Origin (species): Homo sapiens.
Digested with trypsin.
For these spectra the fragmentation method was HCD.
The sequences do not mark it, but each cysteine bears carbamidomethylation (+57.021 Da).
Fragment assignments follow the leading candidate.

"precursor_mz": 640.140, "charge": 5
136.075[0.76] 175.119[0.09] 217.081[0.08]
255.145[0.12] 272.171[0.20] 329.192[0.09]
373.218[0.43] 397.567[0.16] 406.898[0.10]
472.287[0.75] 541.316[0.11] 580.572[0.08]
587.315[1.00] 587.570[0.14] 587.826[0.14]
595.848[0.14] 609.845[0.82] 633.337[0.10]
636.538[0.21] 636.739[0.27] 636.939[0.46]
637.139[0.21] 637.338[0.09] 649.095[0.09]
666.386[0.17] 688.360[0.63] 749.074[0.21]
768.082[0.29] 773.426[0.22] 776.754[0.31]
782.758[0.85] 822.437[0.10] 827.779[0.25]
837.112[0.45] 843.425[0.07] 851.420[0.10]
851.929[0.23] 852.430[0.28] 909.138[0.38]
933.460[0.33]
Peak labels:
ion	m/z
Imm-Y	136.075
y1	175.119
TD internal	217.081
y2-NH3	255.145
y2	272.171
y3	373.218
b10+++	406.898
y4	472.287
b9++	541.316
y5	587.315
b10++	609.845
prec-H2O^5	636.538
prec-NH3^5	636.739
prec-NH3^5 isotope	636.939
prec-NH3^5 2nd isotope	637.139
prec-NH3^5 3rd isotope	637.338
b11++	666.386
y6	688.360
b18+++	749.074
b19+++	782.758
b20+++	837.112
y7	851.420
y14++	851.929
y14++ isotope	852.430
b22+++	909.138
y15++	933.460
ID: LWRRPITGTHLYQYRVFGTYTDVTPR - 0.90
PTMs: none | Bond coverage: 12 of 25 | Source protein: StAR-related lipid transfer protein 7, mitochondrial (STARD7, Q9NQZ5) | Location: 152-177 | Order not shown by the fragments: L1-T9, Q13-G18